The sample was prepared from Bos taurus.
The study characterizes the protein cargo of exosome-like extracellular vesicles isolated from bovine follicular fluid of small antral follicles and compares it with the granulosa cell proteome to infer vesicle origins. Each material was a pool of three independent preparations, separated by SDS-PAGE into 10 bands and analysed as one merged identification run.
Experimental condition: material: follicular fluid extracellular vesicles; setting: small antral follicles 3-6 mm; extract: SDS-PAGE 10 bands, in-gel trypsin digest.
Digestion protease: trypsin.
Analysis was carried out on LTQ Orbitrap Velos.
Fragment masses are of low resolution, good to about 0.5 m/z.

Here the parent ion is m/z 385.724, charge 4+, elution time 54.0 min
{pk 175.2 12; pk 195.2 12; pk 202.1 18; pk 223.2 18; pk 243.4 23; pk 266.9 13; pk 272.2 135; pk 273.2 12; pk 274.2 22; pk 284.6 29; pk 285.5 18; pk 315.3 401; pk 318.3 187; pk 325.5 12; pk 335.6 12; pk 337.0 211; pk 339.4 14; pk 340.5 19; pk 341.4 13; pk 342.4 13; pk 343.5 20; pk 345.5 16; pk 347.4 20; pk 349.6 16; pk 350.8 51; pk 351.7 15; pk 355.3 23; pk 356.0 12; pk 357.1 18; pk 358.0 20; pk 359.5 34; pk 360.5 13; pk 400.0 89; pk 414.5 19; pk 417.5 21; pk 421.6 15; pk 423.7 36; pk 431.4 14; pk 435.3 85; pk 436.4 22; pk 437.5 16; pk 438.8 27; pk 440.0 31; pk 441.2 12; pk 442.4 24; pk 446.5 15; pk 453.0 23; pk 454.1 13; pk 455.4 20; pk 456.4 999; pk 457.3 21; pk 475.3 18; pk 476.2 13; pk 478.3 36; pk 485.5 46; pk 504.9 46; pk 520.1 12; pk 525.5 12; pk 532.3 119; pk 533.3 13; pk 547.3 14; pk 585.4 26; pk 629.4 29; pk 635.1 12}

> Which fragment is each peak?
272.2 y2
337.0 b9(3+)
400.0 b7(2+)
435.3 y3
436.4 y3+i
456.4 b8(2+)
504.9 b9(2+)
532.3 y4
533.3 y4+i
629.4 y5

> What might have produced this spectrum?
TRRVDAVIPPYPR
Match probability: 0.98